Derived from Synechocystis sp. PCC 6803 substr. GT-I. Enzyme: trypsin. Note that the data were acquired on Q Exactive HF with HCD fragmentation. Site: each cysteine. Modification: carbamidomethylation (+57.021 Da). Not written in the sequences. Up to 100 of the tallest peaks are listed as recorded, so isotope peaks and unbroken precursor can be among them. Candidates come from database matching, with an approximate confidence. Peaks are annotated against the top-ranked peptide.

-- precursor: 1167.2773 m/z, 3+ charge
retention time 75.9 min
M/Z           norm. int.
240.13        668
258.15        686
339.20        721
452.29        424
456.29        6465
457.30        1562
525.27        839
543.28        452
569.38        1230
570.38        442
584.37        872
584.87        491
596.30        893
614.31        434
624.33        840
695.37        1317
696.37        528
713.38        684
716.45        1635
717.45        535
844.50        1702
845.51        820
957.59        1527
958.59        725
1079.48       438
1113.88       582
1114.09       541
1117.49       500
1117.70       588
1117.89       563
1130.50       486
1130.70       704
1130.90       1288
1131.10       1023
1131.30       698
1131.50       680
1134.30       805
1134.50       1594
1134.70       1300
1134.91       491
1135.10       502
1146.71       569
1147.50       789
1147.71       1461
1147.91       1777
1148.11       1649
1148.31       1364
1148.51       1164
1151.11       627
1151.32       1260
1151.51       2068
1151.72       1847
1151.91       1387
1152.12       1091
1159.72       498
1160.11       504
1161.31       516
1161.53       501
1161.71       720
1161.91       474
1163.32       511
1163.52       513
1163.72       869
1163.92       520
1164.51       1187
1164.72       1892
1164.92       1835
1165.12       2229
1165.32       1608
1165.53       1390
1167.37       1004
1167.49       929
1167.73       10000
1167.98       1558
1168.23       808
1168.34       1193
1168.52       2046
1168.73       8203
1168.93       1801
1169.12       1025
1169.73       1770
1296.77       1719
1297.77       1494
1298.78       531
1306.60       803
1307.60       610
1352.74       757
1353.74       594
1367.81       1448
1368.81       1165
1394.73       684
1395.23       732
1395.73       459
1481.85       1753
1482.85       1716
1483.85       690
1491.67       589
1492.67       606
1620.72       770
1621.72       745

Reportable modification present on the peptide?
Yes. The peptide carries the following: deamidation on N5 and oxidation on M16.

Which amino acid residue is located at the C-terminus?
The residue is arginine (R).

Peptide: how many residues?
Length: 33 residues.

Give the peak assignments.
240.13 b3-H2O
258.15 b3
339.20 b4-H2O
452.29 int PILQ
456.29 y4
457.30 y4 M+1
525.27 b6-H2O
543.28 b6
569.38 y5
570.38 y5 M+1
584.37 y10++
584.87 y10++ M+1
624.33 b7-H2O
695.37 b8-H2O
696.37 b8-H2O M+1
713.38 b8
716.45 y6
717.45 y6 M+1
844.50 y7
845.51 y7 M+1
957.59 y8
958.59 y8 M+1
1296.77 y11
1297.77 y11 M+1
1298.78 y11 M+2
1367.81 y12
1368.81 y12 M+1
1481.85 y13
1482.85 y13 M+1
1483.85 y13 M+2

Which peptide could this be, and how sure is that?
#1 GVTVN[+0.9840]AVAPGFIATDM[+15.9949]TENLNAEPILQFIPLAR, 90%
#2 GVTVN[+0.9840]AVAP[+15.9949]GFIATDMTENLNAEPILQFIPLAR, 5%
Too few site-determining ions to place the modification firmly.